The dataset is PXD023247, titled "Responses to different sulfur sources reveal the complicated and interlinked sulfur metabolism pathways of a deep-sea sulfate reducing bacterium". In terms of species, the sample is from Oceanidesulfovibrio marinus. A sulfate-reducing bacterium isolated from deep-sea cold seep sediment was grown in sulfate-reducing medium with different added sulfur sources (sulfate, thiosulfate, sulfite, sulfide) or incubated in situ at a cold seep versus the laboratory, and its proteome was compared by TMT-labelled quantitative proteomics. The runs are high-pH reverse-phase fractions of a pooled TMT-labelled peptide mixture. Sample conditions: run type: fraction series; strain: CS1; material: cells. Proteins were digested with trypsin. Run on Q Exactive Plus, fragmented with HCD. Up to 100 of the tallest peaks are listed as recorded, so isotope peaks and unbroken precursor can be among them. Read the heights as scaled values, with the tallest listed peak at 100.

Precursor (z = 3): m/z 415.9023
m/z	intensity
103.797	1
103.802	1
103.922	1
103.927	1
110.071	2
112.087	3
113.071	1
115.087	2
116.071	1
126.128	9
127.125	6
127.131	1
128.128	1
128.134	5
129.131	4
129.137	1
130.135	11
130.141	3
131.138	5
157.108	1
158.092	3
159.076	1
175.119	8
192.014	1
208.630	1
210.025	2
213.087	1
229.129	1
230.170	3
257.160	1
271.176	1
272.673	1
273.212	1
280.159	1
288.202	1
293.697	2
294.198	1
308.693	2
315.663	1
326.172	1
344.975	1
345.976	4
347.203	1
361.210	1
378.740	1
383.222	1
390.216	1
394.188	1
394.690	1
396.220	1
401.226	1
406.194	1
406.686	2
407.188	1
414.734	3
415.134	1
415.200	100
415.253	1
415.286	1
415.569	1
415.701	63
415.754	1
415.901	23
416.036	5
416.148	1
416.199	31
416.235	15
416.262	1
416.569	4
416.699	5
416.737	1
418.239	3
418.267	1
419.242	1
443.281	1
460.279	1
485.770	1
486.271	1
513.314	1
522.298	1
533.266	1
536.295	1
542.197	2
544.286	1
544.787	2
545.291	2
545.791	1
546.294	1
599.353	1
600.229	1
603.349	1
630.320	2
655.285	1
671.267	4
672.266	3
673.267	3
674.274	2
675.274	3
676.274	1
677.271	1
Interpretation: [+229.1629]-MVRPDAATR (99%)
Formula: C49[13C]4H93N16[15N]O15S; Theoretical neutral mass: 1244.6862 Da; Error: -0.9 ppm; Explained intensity: 25%; Backbone bonds with an ion: 8 of 8; From protein: tRNA uridine 5-carboxymethylaminomethyl modification enzyme MnmG (mnmG, A0ABX6NBS9); Residues: 485-493
Ion assignments: 112.087 (immonium R-NH3); 126.128 (reporter); 127.125 (reporter); 127.131 (reporter); 128.128 (reporter); 128.134 (reporter); 129.131 (reporter); 129.137 (reporter); 130.135 (reporter); 130.141 (reporter); 131.138 (reporter); 157.108 (y1-H2O); 158.092 (y1-NH3); 175.119 (y1); 230.170 (whole tag); 308.693 (b3++); 315.663 (y6++); 347.203 (y3); 361.210 (b1); 415.901 (parent+++); 418.239 (y4); 419.242 (y4 iso1); 460.279 (b2); 485.770 (b7++); 486.271 (b7++ iso1); 533.266 (y5); 536.295 (b8++); 599.353 (b3-NH3); 630.320 (y6)